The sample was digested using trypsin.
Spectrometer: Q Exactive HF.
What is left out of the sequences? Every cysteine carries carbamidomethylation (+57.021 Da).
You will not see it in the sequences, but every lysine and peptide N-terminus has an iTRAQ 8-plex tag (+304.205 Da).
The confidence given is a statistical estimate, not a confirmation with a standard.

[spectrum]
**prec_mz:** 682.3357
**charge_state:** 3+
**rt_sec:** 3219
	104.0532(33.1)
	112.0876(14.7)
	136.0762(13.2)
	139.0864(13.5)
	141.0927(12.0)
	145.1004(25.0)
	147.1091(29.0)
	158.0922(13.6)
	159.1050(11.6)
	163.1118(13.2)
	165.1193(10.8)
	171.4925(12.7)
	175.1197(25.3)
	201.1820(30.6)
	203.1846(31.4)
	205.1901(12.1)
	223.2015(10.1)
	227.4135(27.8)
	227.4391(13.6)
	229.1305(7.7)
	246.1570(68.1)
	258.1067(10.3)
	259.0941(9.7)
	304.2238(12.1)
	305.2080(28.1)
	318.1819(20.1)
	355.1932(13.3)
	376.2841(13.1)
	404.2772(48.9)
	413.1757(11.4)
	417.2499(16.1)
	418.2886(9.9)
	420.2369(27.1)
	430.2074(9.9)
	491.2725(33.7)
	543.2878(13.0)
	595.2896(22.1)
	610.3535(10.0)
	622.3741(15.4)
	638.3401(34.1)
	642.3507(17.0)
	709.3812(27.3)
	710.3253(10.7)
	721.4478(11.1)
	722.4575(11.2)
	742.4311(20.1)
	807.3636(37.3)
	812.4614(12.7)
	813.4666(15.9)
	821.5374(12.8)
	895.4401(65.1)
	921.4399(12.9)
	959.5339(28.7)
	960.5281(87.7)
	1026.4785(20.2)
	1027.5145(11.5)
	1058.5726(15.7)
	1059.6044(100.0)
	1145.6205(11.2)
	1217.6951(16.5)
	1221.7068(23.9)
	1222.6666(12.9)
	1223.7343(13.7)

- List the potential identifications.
  DAFAADMVLPDSFDAR (high)

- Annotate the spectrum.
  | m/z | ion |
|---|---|
| 246.1570 | y2 |
| 895.4401 | b6 |
| 807.3636 | y7 |
| 638.3401 | b3 |
| 491.2725 | b2 |
| 104.0532 | imm. M |
| 709.3812 | b4 |
| 420.2369 | b1 |
| 175.1197 | y1 |
| 595.2896 | y5 |
| 1026.4785 | b7 |
| 112.0876 | imm. R-NH3 |
| 158.0922 | y1-NH3 |
| 258.1067 | internal AAD |
| 610.3535 | a3 |
| 229.1305 | y2-NH3 |

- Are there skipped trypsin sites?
  It has none.

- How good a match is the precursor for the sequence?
  The calculated m/z equals 682.3366; accordingly, the error equals -1.3 ppm.

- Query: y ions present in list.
  y1, y2, y5 and y7.

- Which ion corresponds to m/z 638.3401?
  The signal at m/z 638.3401 corresponds to b3, namely the first 3 residues (DAF), charge 1+.